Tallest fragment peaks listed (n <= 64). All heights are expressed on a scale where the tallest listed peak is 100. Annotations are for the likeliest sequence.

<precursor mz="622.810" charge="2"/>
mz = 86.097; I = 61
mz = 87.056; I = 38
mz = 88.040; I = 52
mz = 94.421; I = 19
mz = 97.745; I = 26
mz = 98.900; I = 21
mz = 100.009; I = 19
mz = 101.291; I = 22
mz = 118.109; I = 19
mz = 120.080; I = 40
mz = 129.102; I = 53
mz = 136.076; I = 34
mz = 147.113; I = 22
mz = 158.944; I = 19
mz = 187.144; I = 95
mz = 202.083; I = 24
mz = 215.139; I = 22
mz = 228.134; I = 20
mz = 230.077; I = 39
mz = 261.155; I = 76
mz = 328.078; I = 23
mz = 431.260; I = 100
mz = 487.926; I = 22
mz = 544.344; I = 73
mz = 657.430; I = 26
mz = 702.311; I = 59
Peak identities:
- 86.10: imm(L/I)
- 87.06: a1
- 88.04: imm(D)
- 129.10: y1-H2O
- 147.11: y1
- 202.08: a2
- 228.13: int(IN)
- 230.08: b2
- 261.16: y2
- 328.08: b3-NH3
- 431.26: y4
- 544.34: y5
- 657.43: y6
Likeliest peptide: NDDNELIGINK
How sure: 0.99
Next best: none close
PTMs: none
Formula: C51H85N15O21
Theoretical neutral mass: 1243.6044 Da
Matched intensity: 59%
Backbone bonds with an ion: 6 of 10
Organism: Flavobacterium johnsoniae
Precursor neutral mass: 1243.605 Da

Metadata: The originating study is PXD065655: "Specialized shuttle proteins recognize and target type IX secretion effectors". Species sampled: Flavobacterium johnsoniae. Experimental condition: strain: CJ1827 (streptomycin-resistant derivative of ATCC 17061); material: cell lysate; medium: Casitone Yeast Extract (CYE); extract: anti-GFP co-immunoprecipitation after DSSO cross-linking. The proteins underwent trypsin digestion. The experiment used Q Exactive Plus as its mass spectrometer. Fragment peaks have been charge-reduced to 1+ wherever their charge could be determined.